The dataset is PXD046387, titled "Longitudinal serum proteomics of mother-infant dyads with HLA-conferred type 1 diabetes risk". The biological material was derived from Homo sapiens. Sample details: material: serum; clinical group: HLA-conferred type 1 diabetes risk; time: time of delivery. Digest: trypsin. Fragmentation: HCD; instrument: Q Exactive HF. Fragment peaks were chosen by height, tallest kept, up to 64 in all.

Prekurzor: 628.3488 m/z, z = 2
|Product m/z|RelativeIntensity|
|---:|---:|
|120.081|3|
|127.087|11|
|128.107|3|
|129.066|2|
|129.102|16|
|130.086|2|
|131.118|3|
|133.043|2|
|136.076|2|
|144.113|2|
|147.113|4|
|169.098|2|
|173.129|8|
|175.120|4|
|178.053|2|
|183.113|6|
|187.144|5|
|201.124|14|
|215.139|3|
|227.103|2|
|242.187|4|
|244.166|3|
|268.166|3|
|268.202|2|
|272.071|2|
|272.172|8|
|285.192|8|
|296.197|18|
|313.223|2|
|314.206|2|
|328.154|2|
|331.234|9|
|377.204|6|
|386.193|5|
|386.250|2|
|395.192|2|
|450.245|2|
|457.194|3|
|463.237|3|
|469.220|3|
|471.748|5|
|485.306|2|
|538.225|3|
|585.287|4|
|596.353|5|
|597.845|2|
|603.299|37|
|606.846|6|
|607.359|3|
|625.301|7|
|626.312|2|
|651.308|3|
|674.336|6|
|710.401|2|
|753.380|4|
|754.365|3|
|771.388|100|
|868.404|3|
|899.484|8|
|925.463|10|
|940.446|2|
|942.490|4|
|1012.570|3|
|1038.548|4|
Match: VTIK[+43.0058]PAPETEK
Certainty: 90%
Error: +0.9 ppm
Bond coverage: 7 of 10
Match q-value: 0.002
Protein: Complement C3 (C3, P01024)
Species: Homo sapiens
Precursor neutral mass: 1254.683 Da
What each peak is: y7+ (771.388), y5+ (603.299), b3-H2O+ (296.197), y1-H2O+ (129.102), b2+ (201.124), y8-NH3+ (925.463), a2+ (173.129), int(IK[+43.0058]) (285.192), y6+ (674.336), b2-H2O+ (183.113), y3+ (377.204), y8++ (471.748), int(TI-CO) (187.144), y5-H2O+ (585.287), y8+ (942.490), y7-H2O+ (753.380), y1+ (147.113), y9-NH3+ (1038.548), int(PETE) (457.194), int(TI) (215.139), y7-NH3+ (754.365), y8-NH3++ (463.237), int(PE) (227.103), y1-NH3+ (130.086), int(PAPE) (395.192), int(PA) (169.098), b4+ (485.306), b3+ (314.206)